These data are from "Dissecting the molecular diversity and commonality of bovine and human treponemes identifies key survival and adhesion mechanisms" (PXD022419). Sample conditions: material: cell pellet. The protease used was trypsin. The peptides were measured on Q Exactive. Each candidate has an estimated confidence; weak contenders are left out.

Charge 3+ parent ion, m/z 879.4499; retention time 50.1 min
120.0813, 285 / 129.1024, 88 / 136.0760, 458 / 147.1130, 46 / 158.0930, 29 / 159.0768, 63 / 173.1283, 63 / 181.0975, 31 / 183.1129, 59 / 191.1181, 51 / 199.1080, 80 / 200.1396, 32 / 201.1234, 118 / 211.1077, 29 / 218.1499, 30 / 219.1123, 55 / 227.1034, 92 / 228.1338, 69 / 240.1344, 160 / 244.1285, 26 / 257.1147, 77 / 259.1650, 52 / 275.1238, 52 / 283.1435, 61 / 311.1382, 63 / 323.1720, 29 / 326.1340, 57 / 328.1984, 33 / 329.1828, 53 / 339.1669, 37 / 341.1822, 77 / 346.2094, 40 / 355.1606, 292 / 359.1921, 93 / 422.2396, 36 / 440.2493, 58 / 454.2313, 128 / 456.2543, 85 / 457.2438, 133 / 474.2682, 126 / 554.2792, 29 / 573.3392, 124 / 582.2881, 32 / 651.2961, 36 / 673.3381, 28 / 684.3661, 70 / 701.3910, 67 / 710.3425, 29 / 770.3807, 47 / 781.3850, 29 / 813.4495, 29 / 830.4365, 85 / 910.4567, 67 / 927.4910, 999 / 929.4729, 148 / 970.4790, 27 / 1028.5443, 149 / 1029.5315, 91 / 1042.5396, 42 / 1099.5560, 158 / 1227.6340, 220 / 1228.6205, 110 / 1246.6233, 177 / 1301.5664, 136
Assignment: GTVTVNNKDINAYFATPEQVQQAK, probability 0.99
Modified residues: none
Monoisotopic mass: 2635.3242 Da
Error: +1.4 ppm
Bonds covered: 13 of 23
From protein: Small ribosomal subunit protein uS9 (rpsI, A0A0B7GPX1)
Location: 25-48
Neutral mass: 2635.328 Da
Annotated peaks:
120.0813, 285 [F immonium] / 129.1024, 88 [y1-H2O] / 136.0760, 458 [Y immonium] / 147.1130, 46 [y1] / 158.0930, 29 [unknown] / 159.0768, 63 [b2] / 173.1283, 63 [unknown] / 181.0975, 31 [int. TP-H2O] / 183.1129, 59 [unknown] / 191.1181, 51 [int. FA-CO] / 199.1080, 80 [int. TP] / 200.1396, 32 [y2-H2O] / 201.1234, 118 [y2-NH3] / 211.1077, 29 [unknown] / 218.1499, 30 [y2] / 219.1123, 55 [int. FA] / 227.1034, 92 [int. PE] / 228.1338, 69 [int. IN] / 240.1344, 160 [b3-H2O] / 244.1285, 26 [int. KD] / 257.1147, 77 [unknown] / 259.1650, 52 [unknown] / 275.1238, 52 [unknown] / 283.1435, 61 [int. YF-CO] / 311.1382, 63 [int. YF] / 323.1720, 29 [unknown] / 326.1340, 57 [unknown] / 328.1984, 33 [y3-H2O] / 329.1828, 53 [y3-NH3] / 339.1669, 37 [unknown] / 341.1822, 77 [b4-H2O] / 346.2094, 40 [y3] / 355.1606, 292 [int. PEQ] / 359.1921, 93 [b4] / 422.2396, 36 [unknown] / 440.2493, 58 [b5-H2O] / 454.2313, 128 [int. PEQV] / 456.2543, 85 [y4-H2O] / 457.2438, 133 [y4-NH3] / 474.2682, 126 [y4] / 554.2792, 29 [unknown] / 573.3392, 124 [y5] / 582.2881, 32 [int. PEQVQ] / 651.2961, 36 [unknown] / 673.3381, 28 [unknown] / 684.3661, 70 [y6-NH3] / 701.3910, 67 [y6] / 710.3425, 29 [int. PEQVQQ] / 770.3807, 47 [unknown] / 781.3850, 29 [unknown] / 813.4495, 29 [unknown] / 830.4365, 85 [y7] / 910.4567, 67 [y8-NH3] / 927.4910, 999 [y8] / 929.4729, 148 [b9] / 970.4790, 27 [unknown] / 1028.5443, 149 [y9] / 1029.5315, 91 [unknown] / 1042.5396, 42 [unknown] / 1099.5560, 158 [unknown] / 1227.6340, 220 [b12] / 1228.6205, 110 [y11-H2O] / 1246.6233, 177 [unknown] / 1301.5664, 136 [unknown]